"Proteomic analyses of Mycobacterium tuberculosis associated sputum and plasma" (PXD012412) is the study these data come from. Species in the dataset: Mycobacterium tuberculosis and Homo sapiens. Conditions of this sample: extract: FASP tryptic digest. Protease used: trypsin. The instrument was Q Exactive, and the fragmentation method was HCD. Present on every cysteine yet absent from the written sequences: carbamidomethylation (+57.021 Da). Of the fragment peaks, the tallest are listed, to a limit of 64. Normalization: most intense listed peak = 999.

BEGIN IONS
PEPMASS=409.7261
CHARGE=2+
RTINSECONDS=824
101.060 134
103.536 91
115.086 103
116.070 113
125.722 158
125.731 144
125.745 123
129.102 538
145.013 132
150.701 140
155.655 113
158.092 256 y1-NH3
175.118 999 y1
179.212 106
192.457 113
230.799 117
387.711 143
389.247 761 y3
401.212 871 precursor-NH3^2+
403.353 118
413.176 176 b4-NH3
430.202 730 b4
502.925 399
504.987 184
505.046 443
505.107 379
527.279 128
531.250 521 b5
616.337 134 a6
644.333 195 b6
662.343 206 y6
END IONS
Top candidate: RGTDTLR (confidence 60%); else none of these (confidence 40%)
Observed mass: 817.438 Da